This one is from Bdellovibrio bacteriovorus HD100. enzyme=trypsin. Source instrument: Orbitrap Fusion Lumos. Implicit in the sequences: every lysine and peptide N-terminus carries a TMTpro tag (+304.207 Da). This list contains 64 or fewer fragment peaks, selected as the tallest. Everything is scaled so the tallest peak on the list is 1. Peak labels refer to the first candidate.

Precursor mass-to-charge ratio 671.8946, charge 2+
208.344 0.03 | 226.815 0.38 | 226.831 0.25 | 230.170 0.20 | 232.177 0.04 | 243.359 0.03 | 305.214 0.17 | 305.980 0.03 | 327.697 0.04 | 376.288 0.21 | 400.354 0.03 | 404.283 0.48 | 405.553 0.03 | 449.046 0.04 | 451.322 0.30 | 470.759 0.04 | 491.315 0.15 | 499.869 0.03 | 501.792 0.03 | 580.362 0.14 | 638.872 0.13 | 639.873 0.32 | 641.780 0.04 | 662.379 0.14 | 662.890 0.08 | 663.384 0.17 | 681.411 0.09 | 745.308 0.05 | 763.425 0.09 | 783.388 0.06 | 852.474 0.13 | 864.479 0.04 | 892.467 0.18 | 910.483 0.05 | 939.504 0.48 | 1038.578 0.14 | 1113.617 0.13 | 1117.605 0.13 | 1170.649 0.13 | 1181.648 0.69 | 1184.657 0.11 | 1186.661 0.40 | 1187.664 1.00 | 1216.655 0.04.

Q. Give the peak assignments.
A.
451.322: y(1)
580.362: y(2)
681.411: y(3)
852.474: y(5)
939.504: y(6)
404.283: b(1)
491.315: b(2)
662.379: b(4)
763.425: b(5)
892.467: b(6)
376.288: a(1)
864.479: a(6)
662.890: precursor-H2O++
663.384: precursor-NH3++
305.214: whole tag

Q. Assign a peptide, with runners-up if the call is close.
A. VSGNTEK [0.98]

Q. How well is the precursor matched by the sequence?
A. The calculated m/z equals 671.8947; accordingly, the error equals -0.2 ppm.

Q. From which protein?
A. Uncharacterized protein (Bd3531, Q6MHL0), residues 431 to 437.

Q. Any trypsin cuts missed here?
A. Missed sites: 0.